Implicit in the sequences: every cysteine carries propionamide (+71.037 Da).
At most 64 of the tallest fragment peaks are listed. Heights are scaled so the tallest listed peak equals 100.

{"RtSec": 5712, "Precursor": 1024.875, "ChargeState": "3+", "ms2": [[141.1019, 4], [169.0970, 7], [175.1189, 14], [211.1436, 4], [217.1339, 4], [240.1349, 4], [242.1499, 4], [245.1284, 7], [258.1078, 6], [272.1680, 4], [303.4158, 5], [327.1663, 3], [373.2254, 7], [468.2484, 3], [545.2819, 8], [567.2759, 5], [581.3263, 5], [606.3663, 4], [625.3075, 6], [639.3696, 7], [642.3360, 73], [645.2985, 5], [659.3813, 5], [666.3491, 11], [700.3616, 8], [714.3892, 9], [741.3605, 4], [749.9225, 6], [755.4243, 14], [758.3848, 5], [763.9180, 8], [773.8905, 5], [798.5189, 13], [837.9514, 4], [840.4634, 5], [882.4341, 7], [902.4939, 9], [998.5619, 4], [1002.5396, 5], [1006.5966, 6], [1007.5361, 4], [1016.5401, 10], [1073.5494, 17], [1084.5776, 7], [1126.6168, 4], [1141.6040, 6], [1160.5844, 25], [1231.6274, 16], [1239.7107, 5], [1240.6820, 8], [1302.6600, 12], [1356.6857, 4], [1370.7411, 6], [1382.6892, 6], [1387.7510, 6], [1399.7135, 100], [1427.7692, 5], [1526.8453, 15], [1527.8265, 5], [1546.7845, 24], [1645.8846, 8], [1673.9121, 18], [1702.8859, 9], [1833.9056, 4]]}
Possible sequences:
1. GTKPFKPLEQLMGVFPAASGNFLPPSWR, 99%
Modified residues: none
Calculated mass: 3071.6055 Da
Explained intensity: 78%
Source protein: 5'-3' exoribonuclease 2 (XRN2, Q9H0D6)
Residues: 588-615
Measured neutral mass: 3071.603 Da
Ions assigned:
141.1019	PA-CO internal
169.0970	PA internal
175.1189	y1
211.1436	PL internal
217.1339	PF-CO internal
240.1349	PAA internal
242.1499	QL internal
245.1284	PF internal
258.1078	EQ internal
327.1663	PAAS internal
373.2254	KPF internal
468.2484	PLEQ internal
545.2819	y4
581.3263	PLEQL internal
625.3075	y5-NH3
642.3360	y5
659.3813	b6
700.3616	y13^2
714.3892	b13^2
755.4243	y6
763.9180	b14^2
773.8905	y14^2
902.4939	y7
998.5619	b9
1016.5401	y8
1073.5494	y9
1126.6168	b10
1160.5844	y10
1231.6274	y11
1239.7107	b11
1302.6600	y12
1370.7411	b12
1382.6892	y13-NH3
1399.7135	y13
1427.7692	b13
1526.8453	b14
1546.7845	y14
1673.9121	b15
1702.8859	y16
1833.9056	y17

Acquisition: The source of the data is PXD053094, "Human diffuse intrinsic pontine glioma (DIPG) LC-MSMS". The sample is from Homo sapiens. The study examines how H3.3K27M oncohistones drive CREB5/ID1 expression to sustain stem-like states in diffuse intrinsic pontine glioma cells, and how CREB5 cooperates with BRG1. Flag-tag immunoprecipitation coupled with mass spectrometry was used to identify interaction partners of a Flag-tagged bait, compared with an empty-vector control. Sample conditions: material: anti-Flag immunoprecipitate from whole-cell lysate; extract: Flag affinity pull-down, SDS-PAGE gel bands. For digestion, trypsin was used. Measured on Q Exactive HF (HCD).